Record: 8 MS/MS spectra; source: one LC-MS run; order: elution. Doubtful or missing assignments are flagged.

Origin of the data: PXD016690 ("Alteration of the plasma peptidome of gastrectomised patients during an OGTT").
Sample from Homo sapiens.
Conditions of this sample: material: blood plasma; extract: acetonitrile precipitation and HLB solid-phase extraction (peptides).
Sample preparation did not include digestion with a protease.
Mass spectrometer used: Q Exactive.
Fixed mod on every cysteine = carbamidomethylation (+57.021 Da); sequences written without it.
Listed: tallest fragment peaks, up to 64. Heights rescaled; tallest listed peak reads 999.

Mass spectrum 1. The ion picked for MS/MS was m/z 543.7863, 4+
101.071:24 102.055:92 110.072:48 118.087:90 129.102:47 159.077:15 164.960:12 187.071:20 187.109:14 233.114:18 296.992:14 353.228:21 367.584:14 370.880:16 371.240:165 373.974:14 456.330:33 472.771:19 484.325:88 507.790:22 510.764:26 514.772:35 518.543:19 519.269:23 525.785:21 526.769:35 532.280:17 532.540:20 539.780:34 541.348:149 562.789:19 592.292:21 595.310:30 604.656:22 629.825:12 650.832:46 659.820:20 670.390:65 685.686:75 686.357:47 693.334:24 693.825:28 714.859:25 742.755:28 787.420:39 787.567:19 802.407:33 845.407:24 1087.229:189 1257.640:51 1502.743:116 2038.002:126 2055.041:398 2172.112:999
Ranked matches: none found
Measured neutral mass: 2171.116 Da

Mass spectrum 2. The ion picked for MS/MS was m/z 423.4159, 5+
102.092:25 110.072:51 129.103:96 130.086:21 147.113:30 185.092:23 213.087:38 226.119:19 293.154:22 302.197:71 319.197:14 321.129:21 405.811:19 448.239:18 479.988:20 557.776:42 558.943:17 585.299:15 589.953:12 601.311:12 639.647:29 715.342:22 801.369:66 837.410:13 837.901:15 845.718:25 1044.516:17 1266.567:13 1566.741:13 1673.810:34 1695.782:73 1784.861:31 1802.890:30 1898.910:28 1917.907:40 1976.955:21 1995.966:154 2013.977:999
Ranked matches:
#1 VPDKTVRWCAVSEHEATK, 0.99
Chemical formula: C91H145N27O29S; Calculated mass: 2112.0422 Da; Precursor error: +0.4 ppm; Bond coverage: 9 of 17; Organism: Homo sapiens; Measured neutral mass: 2112.043 Da
Interpreted peaks:
- y1, 147.113
- y3, 319.197
- y4, 448.239
- y5, 585.299
- y5++, 293.154
- y7, 801.369
- y14, 1673.810
- y14++, 837.410
- y15+++, 601.311
- y16+++, 639.647
- y17, 2013.977
- y1-H2O, 129.103
- y1-NH3, 130.086
- y15-NH3, 1784.861
- y16-H2O, 1898.910
- y17-H2O, 1995.966
- internal PD-CO, 185.092
- internal PD, 213.087
- imm H, 110.072

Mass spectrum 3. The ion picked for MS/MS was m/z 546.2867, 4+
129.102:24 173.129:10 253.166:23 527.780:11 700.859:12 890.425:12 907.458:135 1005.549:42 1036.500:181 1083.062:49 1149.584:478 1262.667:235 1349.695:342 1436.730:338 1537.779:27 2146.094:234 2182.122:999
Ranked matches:
#1 LRKCSTSSLLEACTFRRP, 0.90
Chemical formula: C91H156N30O28S2; Calculated mass: 2181.1147 Da; Precursor error: +1.4 ppm; Bond coverage: 7 of 17; Organism: Homo sapiens; Measured neutral mass: 2181.118 Da
Interpreted peaks:
- y7, 907.458
- y8, 1036.500
- y9, 1149.584
- y10, 1262.667
- y11, 1349.695
- y12, 1436.730
- y13, 1537.779
- y7-NH3, 890.425
- b2-NH3, 253.166
- precursor, 2182.122

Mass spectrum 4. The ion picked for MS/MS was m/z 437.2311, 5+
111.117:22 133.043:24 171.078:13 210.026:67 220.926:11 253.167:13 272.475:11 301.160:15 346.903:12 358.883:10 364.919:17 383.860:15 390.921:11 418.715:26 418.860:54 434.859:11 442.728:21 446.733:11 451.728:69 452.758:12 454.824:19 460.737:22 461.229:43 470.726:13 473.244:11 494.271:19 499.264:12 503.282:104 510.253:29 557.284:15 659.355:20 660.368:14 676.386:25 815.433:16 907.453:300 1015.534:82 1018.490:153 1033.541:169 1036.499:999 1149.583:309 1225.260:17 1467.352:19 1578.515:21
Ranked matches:
#1 LRKCSTSSLLEACTFRRP, 0.90
Chemical formula: C91H156N30O28S2; Calculated mass: 2181.1147 Da; Precursor error: +2.0 ppm; Bond coverage: 6 of 17; Organism: Homo sapiens; Measured neutral mass: 2181.119 Da
Interpreted peaks:
- y5, 676.386
- y6++, 418.715
- y7, 907.453
- y8, 1036.499
- y9, 1149.583
- y9+++, 383.860
- b8++, 460.737
- b9, 1033.541
- y5-NH3, 659.355
- y8-H2O, 1018.490
- b2-NH3, 253.167
- b8-H2O++, 451.728
- b9-H2O, 1015.534
- imm C(cam), 133.043

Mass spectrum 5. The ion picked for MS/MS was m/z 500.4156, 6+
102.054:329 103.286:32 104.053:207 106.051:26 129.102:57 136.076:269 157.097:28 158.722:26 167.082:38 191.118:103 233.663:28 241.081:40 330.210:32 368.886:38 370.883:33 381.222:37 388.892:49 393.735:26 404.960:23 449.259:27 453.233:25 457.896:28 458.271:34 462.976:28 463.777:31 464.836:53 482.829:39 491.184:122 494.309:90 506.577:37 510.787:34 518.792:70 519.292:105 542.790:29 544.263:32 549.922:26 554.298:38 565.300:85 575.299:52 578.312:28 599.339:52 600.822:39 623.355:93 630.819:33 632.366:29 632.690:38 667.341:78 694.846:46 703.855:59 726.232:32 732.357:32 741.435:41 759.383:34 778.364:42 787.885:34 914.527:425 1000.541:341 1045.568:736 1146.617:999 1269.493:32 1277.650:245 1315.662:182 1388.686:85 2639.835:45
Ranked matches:
#1 ELRIETKGQYDEEEMTMQQAKRRQ, 0.90
Chemical formula: C123H205N39O44S2; Calculated mass: 2996.4444 Da; Precursor error: +1.8 ppm; Bond coverage: 7 of 23; Organism: Homo sapiens; Measured neutral mass: 2996.450 Da
Interpreted peaks:
- y6++, 393.735
- y7, 914.527
- y8, 1045.568
- y9, 1146.617
- y10, 1277.650
- y11++, 703.855
- b11++, 667.341
- y7-NH3++, 449.259
- y9-NH3++, 565.300
- y10-NH3++, 630.819
- y11-H2O, 1388.686
- y11-H2O++, 694.846
- b3-H2O, 381.222
- b3-H2O++, 191.118
- b4-H2O, 494.309
- b5-H2O, 623.355
- b9-H2O++, 519.292
- b10-H2O++, 600.822
- b11-H2O, 1315.662
- a1, 102.054
- internal EEMT, 491.184
- imm M, 104.053
- imm Y, 136.076

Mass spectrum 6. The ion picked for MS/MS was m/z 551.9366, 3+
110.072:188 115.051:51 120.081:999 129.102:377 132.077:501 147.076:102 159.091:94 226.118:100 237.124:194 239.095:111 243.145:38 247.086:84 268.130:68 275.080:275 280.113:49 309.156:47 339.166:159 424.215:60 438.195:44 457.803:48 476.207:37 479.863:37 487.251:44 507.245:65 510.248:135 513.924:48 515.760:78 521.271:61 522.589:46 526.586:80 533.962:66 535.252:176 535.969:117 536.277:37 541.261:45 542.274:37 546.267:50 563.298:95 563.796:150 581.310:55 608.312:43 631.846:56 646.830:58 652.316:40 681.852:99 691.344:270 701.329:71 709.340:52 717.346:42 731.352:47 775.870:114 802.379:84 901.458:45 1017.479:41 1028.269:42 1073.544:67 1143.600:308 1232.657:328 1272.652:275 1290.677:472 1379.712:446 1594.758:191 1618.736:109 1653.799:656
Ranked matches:
#1 NCFAIRHFENKFA, 0.90
Chemical formula: C75H108N22O19S; Calculated mass: 1652.7882 Da; Precursor error: -0.1 ppm; Bond coverage: 6 of 12; Organism: Homo sapiens; Measured neutral mass: 1652.788 Da
Interpreted peaks:
- y2, 237.124
- y5, 608.312
- y9++, 581.310
- y10, 1232.657
- y11, 1379.712
- y12+++, 513.924
- b2, 275.080
- b11++, 709.340
- y8-H2O++, 515.760
- y9-H2O, 1143.600
- y11-NH3++, 681.852
- a2, 247.086
- precursor-NH3+++, 546.267
- precursor, 1653.799
- imm H, 110.072
- imm F, 120.081

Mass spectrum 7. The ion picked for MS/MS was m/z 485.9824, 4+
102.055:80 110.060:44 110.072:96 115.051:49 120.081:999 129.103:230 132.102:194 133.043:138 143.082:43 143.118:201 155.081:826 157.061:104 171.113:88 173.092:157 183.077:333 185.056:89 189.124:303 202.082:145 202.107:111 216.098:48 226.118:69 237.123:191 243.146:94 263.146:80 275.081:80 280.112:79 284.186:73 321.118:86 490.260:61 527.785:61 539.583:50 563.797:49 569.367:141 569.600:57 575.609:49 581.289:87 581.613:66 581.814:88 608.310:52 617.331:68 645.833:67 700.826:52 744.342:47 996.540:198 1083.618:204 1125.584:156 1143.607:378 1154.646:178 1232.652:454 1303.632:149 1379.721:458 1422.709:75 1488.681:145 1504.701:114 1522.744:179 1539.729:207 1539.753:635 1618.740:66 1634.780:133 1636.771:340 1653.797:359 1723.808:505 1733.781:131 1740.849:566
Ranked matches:
#1 EASNCFAIRHFENKFA, 0.90
Chemical formula: C86H125N25O25S; Calculated mass: 1939.8999 Da; Precursor error: +0.3 ppm; Bond coverage: 6 of 15; Organism: Homo sapiens; Measured neutral mass: 1939.900 Da
Interpreted peaks:
- y2, 237.123
- y5, 608.310
- y10, 1232.652
- y11, 1379.721
- y12, 1539.753
- y13, 1653.797
- y9-H2O, 1143.607
- y13-NH3, 1636.771
- y14-NH3, 1723.808
- b2-H2O, 183.077
- a1, 102.055
- a2, 173.092
- internal SN, 202.082
- internal NK, 243.146
- internal NC, 275.081
- imm H, 110.072
- imm F, 120.081
- imm C(cam), 133.043

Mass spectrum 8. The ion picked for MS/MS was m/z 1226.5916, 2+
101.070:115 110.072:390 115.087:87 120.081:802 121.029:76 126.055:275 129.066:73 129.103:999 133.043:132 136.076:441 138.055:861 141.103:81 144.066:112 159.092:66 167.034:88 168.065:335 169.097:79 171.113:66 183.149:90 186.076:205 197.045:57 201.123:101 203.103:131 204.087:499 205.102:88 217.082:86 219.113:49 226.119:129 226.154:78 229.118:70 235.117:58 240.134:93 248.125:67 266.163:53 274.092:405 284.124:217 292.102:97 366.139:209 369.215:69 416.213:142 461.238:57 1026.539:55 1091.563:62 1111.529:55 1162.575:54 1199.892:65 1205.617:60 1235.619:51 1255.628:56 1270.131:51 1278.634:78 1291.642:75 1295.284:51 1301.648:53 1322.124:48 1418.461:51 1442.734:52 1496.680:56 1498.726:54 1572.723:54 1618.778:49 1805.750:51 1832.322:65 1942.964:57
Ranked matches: no reliable match
Measured neutral mass: 2451.169 Da